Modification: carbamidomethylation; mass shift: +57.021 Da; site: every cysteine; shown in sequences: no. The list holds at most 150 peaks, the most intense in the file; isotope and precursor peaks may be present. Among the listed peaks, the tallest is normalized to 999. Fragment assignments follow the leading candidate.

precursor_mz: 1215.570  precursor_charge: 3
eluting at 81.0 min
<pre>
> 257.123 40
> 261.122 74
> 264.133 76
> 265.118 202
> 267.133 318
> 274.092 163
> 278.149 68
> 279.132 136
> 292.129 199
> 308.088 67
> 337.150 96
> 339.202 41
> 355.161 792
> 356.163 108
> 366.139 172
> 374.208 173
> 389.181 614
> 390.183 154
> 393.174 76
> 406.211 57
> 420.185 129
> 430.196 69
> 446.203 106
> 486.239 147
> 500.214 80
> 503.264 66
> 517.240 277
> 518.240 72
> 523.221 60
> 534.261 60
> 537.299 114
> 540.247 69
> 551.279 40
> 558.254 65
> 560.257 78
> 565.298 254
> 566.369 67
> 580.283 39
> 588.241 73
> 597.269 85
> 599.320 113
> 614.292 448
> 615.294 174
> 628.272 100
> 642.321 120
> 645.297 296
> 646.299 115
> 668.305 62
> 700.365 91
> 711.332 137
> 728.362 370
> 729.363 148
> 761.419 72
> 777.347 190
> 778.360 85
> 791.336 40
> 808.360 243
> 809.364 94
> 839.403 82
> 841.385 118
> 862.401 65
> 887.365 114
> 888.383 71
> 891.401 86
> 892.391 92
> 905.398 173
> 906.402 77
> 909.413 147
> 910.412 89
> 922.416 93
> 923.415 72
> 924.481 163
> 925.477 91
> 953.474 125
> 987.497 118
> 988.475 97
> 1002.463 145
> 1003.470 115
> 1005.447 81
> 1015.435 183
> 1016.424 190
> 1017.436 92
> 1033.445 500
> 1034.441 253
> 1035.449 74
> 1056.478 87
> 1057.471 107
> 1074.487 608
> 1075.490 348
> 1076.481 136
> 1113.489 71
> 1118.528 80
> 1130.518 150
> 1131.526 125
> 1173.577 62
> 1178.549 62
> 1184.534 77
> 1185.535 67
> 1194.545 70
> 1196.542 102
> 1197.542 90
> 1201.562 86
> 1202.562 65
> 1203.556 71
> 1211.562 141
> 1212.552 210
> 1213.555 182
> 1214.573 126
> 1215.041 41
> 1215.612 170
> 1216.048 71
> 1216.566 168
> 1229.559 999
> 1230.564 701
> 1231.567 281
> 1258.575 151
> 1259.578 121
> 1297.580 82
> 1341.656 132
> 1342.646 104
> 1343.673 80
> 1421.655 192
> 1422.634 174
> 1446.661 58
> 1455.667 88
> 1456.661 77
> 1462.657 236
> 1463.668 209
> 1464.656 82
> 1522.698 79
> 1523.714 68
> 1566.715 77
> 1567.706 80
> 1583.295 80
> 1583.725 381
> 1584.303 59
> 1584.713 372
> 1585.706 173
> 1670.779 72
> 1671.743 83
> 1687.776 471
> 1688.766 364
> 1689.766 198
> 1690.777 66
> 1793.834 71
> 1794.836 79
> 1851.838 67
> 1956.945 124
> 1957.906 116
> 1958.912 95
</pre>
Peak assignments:
y2 +TF	267.133
y3 +Y	430.196
y4 +Q	558.254
y8	1074.487
y11 +PYQ	1462.657
y13 +PQ	1687.776
b5	588.241
b8 +GPY	905.398
b9 +Q	1033.445
b11 +PV	1229.559
b13 +PE	1455.667
b14 +Q	1583.725
b16 +PL	1793.834
b17 +Y	1956.945
y4-18	540.247
y5-18	668.305
y8-18	1056.478
y8-17	1057.471
y9-18	1184.534
y13-17	1670.779
b8-18	887.365
b9-18	1015.435
b9-17	1016.424
b10-17	1113.489
b11-18	1211.562
b11-17	1212.552
b14-17	1566.715
a9	1005.447
a11	1201.562
PEQ-18 internal	337.150
QPL internal	339.202
PEQ internal	355.161
PLY internal	374.208
PYQ internal	389.181
QYT internal	393.174
QYQ internal	420.185
GPYQ internal	446.203
QPYQ internal	517.240
PVPEQ internal	551.279
PEQPL internal	565.298
PLYPQ internal	599.320
PQPYQ internal	614.292
PQYQQ internal	645.297
PEQPLY internal	728.362
PQYQQY internal	808.360
PEQ internal M+1	356.163
PYQ internal M+1	390.183
QPYQ internal M+1	518.240
PQPYQ internal M+1	615.294
PQYQQ internal M+1	646.299
PEQPLY internal M+1	729.363
PQYQQY internal M+1	809.364
b8 M+1	906.402
b9-17 M+1	1017.436
b9 M+1	1034.441
b9 M+2	1035.449
y8 M+1	1075.490
y9-18 M+1	1185.535
a11 M+1	1202.562
a11 M+2	1203.556
b11-17 M+1	1213.555
b11 M+1	1230.564
b11 M+2	1231.567
b13 M+1	1456.661
y11 M+1	1463.668
b14-17 M+1	1567.706
y13 M+1	1688.766
y13 M+2	1689.766
y13 M+3	1690.777
b16 M+1	1794.836
Likeliest peptide: FGYGYGPYQPVPEQPLYPQPYQPQYQQYTF selected as M+1 (prob. 90%)
PTMs: none
Formula: C177H231N37O48
Explained intensity: 62%
Backbone bonds with an ion: 13 of 29
From protein: Statherin (STATH, P02808)
Taxon: Homo sapiens
Residues whose order the peaks leave open: F1-Y5, G6-Y8, P10-V11, P12-E13, P15-L16, P18-Q19, P20-Q22, P23-Q26, T29-F30

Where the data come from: Sample source (organism): Homo sapiens. MS2 fragmentation method: HCD.